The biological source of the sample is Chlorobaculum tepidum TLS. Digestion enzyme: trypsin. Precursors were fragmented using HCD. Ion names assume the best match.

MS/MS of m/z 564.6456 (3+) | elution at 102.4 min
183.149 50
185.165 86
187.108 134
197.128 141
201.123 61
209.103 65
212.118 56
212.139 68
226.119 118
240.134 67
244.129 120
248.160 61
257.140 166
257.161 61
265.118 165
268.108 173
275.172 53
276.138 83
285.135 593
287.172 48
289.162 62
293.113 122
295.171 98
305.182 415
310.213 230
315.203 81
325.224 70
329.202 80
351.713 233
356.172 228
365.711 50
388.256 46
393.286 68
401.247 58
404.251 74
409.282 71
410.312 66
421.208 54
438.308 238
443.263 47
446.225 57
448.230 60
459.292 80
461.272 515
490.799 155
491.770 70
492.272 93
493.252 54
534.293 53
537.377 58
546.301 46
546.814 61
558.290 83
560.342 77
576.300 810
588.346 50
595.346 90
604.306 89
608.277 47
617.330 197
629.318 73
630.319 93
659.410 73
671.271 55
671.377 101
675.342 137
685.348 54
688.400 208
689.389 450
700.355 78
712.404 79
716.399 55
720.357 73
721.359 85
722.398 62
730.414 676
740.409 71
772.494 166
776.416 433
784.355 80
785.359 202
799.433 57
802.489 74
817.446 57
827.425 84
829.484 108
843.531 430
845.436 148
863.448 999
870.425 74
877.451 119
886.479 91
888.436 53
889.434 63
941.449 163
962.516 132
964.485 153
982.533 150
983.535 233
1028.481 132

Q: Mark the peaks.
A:
ion	m/z
y9	863.448
y6	576.300
b6	730.414
y5	461.272
y7	689.389
y8	776.416
y3	305.182
int KPVL	438.308
int PVL	310.213
b5	617.330
a2	265.118
y9-18	845.436
int PV	197.128
int VS	187.108
y10	962.516
b2	293.113
b7	829.484
y7-18	671.377
y6-18	558.290
b6-18	712.404
y4	404.251
int PVLV	409.282
int KPV	325.224
y2	248.160
int SI	201.123
b3	421.208
b6^2	365.711
y3-18	287.172
y5-18	443.263

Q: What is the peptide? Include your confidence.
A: YEKPVLVSSIDGVGTK, 99%
Another precursor seems to contribute: TRWQGASTITQQLAK (3+), giving y4 459.292, b5 629.318, y6 688.400, b6 700.355, b8 888.436